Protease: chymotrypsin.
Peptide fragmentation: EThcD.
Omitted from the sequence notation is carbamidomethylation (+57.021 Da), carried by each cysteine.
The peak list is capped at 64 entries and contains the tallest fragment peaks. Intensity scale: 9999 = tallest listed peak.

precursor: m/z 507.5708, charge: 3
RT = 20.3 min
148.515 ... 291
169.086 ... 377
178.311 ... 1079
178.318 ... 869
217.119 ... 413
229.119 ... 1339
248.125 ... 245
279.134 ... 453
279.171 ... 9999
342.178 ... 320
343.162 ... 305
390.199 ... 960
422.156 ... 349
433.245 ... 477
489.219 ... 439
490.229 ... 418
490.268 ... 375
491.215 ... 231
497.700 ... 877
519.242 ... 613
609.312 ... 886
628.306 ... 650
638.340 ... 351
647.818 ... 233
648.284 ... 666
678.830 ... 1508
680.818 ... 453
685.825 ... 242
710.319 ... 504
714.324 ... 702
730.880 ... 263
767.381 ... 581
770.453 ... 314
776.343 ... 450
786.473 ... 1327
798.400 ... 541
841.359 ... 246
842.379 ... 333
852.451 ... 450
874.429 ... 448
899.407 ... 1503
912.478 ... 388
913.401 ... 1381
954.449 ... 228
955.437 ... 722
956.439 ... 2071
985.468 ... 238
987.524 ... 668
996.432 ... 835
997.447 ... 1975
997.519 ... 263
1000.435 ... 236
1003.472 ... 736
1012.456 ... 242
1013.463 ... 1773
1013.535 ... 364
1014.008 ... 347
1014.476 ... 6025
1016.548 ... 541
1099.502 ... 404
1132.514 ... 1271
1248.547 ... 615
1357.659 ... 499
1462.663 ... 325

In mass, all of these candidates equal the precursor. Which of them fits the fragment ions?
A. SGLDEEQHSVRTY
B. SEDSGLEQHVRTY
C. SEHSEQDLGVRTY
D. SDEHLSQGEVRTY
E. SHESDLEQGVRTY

A; SGLDEEQHSVRTY. Match counts for b, y, c and z ions: 14 for A, 4 for B, 4 for C, 4 for D and 4 for E.

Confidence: firm, 99%
Marked peaks: 390.199 c4; 519.242 c5; 609.312 z5; 628.306 c11++; 648.284 c6; 678.830 c12++; 680.818 z11++; 776.343 c7; 874.429 z7; 913.401 c8; 1000.435 c9; 1003.472 z8; 1099.502 c10; 1132.514 z9; 1248.547 z10+H